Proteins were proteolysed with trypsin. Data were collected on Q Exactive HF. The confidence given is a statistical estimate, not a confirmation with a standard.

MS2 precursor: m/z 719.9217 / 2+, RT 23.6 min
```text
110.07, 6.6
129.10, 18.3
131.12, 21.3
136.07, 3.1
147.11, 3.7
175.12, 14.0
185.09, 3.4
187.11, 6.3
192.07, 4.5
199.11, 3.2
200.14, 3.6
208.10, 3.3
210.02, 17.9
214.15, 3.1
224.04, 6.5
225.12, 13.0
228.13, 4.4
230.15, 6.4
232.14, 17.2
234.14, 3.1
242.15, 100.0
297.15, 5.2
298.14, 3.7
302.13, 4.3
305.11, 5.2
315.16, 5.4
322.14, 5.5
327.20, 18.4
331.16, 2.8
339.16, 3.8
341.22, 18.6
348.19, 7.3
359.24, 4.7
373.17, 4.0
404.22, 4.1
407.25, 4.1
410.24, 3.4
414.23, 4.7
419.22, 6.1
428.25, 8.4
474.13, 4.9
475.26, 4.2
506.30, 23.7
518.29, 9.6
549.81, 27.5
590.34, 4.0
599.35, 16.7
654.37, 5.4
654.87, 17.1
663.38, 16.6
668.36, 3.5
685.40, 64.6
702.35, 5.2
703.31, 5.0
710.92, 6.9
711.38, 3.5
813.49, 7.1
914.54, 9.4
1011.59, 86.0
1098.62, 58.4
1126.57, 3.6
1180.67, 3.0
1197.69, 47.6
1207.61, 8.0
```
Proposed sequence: IQVSPTKPLATQR (prob. 0.99)
Modified residues: none
Error: -1.1 ppm
Bond coverage: 10 of 12
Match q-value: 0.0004
Measured neutral mass: 1437.829 Da
Order not shown by the fragments: P8-L9, T11-Q12
What each peak is: 175.12 [y1], 404.22 [y3], 475.26 [y4], 685.40 [y6], 813.49 [y7], 407.25 [y7^2], 914.54 [y8], 1011.59 [y9], 506.30 [y9^2], 1098.62 [y10], 549.81 [y10^2], 1197.69 [y11], 599.35 [y11^2], 663.38 [y12^2], 242.15 [b2], 341.22 [b3], 428.25 [b4], 668.36 [y6-NH3], 1180.67 [y11-NH3], 590.34 [y11-H2O^2], 654.37 [y12-H2O^2], 654.87 [y12-NH3^2], 225.12 [b2-NH3], 410.24 [b4-H2O], 214.15 [a2], 185.09 [SP internal], 187.11 [VS internal], 199.11 [PT internal], 200.14 [QV-CO internal], 228.13 [QV internal], 230.15 [TK internal], 297.15 [QVS-H2O internal], 315.16 [QVS internal], 327.20 [PTK internal], 414.23 [SPTK internal]